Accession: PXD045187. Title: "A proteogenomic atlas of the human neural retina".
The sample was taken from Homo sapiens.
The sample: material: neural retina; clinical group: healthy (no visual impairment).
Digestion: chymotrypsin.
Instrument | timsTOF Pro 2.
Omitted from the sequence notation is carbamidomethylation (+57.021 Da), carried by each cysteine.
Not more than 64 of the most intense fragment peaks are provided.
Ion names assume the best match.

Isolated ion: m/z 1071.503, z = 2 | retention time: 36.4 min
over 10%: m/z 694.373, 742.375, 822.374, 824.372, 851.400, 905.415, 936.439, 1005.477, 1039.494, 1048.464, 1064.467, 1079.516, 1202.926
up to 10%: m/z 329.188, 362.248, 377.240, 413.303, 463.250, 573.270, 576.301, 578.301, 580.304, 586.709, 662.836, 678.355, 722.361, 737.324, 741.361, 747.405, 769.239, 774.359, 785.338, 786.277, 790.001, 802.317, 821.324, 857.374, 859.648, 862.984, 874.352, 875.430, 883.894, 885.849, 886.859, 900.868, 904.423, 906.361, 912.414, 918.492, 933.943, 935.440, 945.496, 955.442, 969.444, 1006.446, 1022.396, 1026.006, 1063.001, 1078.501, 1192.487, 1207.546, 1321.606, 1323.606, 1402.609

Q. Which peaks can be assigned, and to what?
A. 822.374 -> y7; 1039.494 -> p-CH4SO++; 851.400 -> b8; 1005.477 -> b18++; 1064.467 -> y9; 580.304 -> y10-H2O++; 722.361 -> b7; 969.444 -> y17++; 1063.001 -> p-NH3++; 1207.546 -> b11; 933.943 -> y16++; 935.440 -> y8; 1402.609 -> y12-H2O; 463.250 -> y4; 1078.501 -> b10; 578.301 -> y5

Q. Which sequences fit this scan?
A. FGAFGEIENIELPM(ox)DTKTN, 99%

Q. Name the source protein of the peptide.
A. Heterogeneous nuclear ribonucleoprotein D-like (HNRNPDL, O14979), residues 253 to 271.

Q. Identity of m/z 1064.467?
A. You are looking at y9 at m/z 1064.467, which corresponds to the last 9 residues (ELPMDTKTN), charge 1+.

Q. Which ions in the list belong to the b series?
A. b7, b8, b10, b11 and b18.

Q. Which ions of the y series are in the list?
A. y4, y5, y7, y8, y9, y16 and y17.